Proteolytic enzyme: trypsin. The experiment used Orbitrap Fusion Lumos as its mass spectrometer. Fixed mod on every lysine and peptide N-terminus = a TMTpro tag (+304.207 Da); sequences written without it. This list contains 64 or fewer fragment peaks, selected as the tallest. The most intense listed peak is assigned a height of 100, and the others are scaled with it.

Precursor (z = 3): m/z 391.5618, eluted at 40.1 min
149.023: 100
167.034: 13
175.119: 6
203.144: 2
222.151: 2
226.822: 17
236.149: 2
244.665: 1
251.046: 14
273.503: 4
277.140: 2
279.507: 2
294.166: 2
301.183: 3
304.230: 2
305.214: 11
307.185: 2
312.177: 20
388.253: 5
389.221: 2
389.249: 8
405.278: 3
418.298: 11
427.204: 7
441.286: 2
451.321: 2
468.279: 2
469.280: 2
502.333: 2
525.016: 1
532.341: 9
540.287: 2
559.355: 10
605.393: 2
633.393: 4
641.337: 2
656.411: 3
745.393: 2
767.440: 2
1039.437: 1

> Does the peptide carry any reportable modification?
Yes (deamidation on N5).

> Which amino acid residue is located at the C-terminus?
The residue is arginine (R).

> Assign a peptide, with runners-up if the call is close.
LNTIN[+0.9840]HR
Confidence: 99%

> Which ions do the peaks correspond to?
m/z 175.12: y1
m/z 294.17: y2-H2O
m/z 305.21: cleaved tag
m/z 312.18: y2
m/z 418.30: b1
m/z 427.20: y3
m/z 532.34: b2
m/z 540.29: y4
m/z 605.39: a3
m/z 633.39: b3
m/z 641.34: y5

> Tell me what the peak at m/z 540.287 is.
The signal at m/z 540.287 corresponds to y4, namely the last 4 residues (INHR), charge 1+.

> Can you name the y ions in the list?
y1, y2, y3, y4 and y5.

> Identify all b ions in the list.
b1, b2 and b3.

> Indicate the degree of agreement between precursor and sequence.
The theoretical m/z is 391.5617, which gives an error of +0.1 ppm.